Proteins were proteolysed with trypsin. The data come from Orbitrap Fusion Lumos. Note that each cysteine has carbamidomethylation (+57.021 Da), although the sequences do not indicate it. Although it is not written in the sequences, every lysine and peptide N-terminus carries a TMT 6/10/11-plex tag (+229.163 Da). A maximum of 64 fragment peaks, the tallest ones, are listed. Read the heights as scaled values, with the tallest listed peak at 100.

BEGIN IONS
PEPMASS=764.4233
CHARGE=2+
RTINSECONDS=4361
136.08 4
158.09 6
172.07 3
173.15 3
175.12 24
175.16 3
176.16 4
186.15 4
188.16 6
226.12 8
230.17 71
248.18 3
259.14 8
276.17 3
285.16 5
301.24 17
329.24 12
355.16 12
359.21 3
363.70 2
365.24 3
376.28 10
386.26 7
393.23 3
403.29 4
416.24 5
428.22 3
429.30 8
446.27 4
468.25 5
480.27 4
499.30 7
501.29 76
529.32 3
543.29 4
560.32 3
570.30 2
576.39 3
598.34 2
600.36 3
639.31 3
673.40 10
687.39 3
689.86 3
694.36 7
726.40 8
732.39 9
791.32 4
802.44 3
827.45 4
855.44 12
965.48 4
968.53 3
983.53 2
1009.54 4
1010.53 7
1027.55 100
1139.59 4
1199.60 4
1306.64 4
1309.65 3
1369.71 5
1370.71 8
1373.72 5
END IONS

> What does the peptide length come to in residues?
Length: 12 residues.

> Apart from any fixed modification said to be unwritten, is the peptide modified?
None to report.

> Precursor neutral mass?
The value is 1526.832 Da, the product of (m/z − 1.00728) and 2.

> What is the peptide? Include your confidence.
VGDPQELNGITR - 0.99

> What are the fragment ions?
y9 1027.55 | b3 501.29 | intact tag 230.17 | y1 175.12 | a1 301.24 | b1 329.24 | b6 855.44 | PQE internal 355.16 | y6 673.40 | PQ internal 226.12 | b5 726.40 | y2-NH3 259.14 | b2 386.26 | y9-NH3 1010.53 | y1-NH3 158.09 | LNG internal 285.16 | PQEL internal 468.25 | y11 1199.60 | a6 827.45 | b9 1139.59 | y4 446.27 | y9-H2O 1009.54 | y5-NH3 543.29 | y2 276.17 | PQELNG internal 639.31 | NG internal 172.07 | b7 968.53 | y5 560.32 | y7 802.44 | b4 598.34
Probably mixed in: GELASYDM(ox)QLR (2+, m/z 764.39): b2 416.24 | b3 529.32 | b4 600.36 | b5 687.39 | b7 965.48